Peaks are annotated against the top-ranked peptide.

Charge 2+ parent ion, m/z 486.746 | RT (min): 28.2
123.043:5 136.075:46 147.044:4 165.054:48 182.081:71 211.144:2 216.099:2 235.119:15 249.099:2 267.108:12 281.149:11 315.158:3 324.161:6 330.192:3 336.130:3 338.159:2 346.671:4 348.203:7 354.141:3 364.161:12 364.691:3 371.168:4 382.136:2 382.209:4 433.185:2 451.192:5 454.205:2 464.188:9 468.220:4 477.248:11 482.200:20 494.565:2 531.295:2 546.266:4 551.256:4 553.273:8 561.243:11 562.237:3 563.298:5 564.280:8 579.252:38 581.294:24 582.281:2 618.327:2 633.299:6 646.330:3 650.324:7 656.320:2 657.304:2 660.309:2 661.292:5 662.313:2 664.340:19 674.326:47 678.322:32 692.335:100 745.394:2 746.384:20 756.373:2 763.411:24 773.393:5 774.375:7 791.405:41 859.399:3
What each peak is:
- 136.075: Imm-Y
- 182.081: y1
- 211.144: b2
- 216.099: SQ internal
- 235.119: PH internal
- 249.099: HE-H2O internal
- 267.108: HE internal
- 281.149: y2
- 330.192: b3-H2O
- 336.130: HES-H2O internal
- 338.159: b6-NH3 2+
- 346.671: b6 2+
- 348.203: b3
- 354.141: HES internal
- 364.161: PHE internal
- 451.192: PHES internal
- 477.248: b4
- 482.200: HESQ internal
- 546.266: b5-H2O
- 564.280: b5
- 579.252: PHESQ internal
- 664.340: a6
- 674.326: b6-H2O
- 678.322: PHESQV internal
- 692.335: b6
- 763.411: a7
- 773.393: b7-H2O
- 774.375: b7-NH3
- 791.405: b7
- 859.399: y7
Candidate sequences:
- IPHESQVY: confident
Modifications: none | Chemical formula: C44H65N11O14 | Monoisotopic mass: 971.4712 Da | Matched intensity: 73% | Backbone bonds with an ion: 7 of 7 | Source protein: Syntaxin-binding protein 3 (STXBP3, O00186)

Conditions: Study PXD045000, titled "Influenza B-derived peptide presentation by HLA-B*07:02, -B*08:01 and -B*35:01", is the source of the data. The sample was obtained from Homo sapiens. Sample details: strain: C1R.B*35:01; material: B-lymphoblastoid cells; genotype: transfected with HLA-B*35:01; treatment: uninfected; extract: HLA class I peptides immunopurified with W6/32 antibody; fraction: pool 9. There was no protease digestion in this experiment. Recorded on Q Exactive.